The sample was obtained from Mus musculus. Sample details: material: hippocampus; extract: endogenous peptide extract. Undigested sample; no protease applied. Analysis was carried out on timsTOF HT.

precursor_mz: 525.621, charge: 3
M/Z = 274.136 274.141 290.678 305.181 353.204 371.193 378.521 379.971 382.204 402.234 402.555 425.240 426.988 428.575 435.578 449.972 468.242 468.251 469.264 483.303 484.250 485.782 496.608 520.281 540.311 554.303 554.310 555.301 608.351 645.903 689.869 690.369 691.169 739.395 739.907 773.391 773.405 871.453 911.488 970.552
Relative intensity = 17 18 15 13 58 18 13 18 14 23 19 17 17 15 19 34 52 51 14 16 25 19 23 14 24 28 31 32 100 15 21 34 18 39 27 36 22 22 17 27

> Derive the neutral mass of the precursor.
M = (m/z − 1.00728) × 3 = 1573.841 Da.

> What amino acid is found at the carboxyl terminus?
A (alanine).

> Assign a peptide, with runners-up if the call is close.
PVSRPAPPPAHPPPSA
Assignment confidence: 99%

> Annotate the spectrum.
- y3 +PSA, 274.14
- y4 +P, 371.19
- y5 +P, 468.24
- y8 +PAH, 773.39
- y10++ +PP, 484.25
- y14++, 689.87
- y15++ +V, 739.40
- b6, 608.35
- b7++ +P, 353.20
- b10 +PPA, 970.55
- b10++, 485.78
- b11++ +H, 554.31
- b5-NH3, 520.28
- y14++ isotope, 690.37

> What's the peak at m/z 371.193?
Peak at m/z 371.193, assigned y4: the last 4 residues (PPSA), charge 1+.

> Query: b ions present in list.
b6, b7, b10 and b11.

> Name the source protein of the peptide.
Coiled-coil-helix-coiled-coil-helix domain containing 10 (Chchd10, Q7TNL9), residues 12 to 27.

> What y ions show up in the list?
y3, y4, y5, y8, y10, y14 and y15.